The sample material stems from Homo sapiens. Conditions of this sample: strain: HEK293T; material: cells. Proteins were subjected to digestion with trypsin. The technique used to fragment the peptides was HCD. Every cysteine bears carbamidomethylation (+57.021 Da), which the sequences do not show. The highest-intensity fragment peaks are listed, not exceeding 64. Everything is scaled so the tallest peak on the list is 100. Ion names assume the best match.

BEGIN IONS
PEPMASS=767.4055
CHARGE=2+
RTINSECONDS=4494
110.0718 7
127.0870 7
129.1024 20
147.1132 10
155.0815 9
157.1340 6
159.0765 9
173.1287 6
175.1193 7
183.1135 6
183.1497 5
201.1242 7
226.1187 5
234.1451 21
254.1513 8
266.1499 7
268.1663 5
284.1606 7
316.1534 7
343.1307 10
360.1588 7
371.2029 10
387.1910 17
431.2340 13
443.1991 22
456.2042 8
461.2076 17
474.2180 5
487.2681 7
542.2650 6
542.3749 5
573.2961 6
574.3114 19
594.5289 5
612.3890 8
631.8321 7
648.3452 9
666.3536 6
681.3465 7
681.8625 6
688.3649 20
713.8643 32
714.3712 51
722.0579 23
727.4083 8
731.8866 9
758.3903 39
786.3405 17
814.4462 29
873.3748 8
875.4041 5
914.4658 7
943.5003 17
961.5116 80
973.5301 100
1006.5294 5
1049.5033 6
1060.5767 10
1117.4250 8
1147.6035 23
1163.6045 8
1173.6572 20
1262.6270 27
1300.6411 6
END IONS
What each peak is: 110.0718 -> immonium H, 129.1024 -> y1-H2O, 147.1132 -> y1, 159.0765 -> b2, 173.1287 -> int. SL-CO, 183.1135 -> int. SL-H2O, 201.1242 -> int. SL, 234.1451 -> y2, 254.1513 -> b3-H2O, 316.1534 -> int. SLD, 371.2029 -> y3, 387.1910 -> b4, 456.2042 -> b5-H2O, 474.2180 -> b5, 573.2961 -> b6, 574.3114 -> y10²⁺, 612.3890 -> y5, 631.8321 -> y11²⁺, 688.3649 -> y12²⁺, 727.4083 -> y6, 731.8866 -> y13²⁺, 758.3903 -> parent-H2O²⁺, 814.4462 -> y7, 943.5003 -> y8-H2O, 961.5116 -> y8, 1060.5767 -> y9, 1147.6035 -> y10, 1163.6045 -> b11, 1262.6270 -> y11, 1300.6411 -> b12
Best candidate: ASLDSVFSDKLHSK
Probability: 0.99
Also possible: none found
Modifications: none
Chemical formula: C67H108N18O23
Error: +8.5 ppm
Matched intensity: 50%
Taxon: Homo sapiens
Precursor neutral mass: 1532.796 Da
Order not shown by the fragments: K10-L11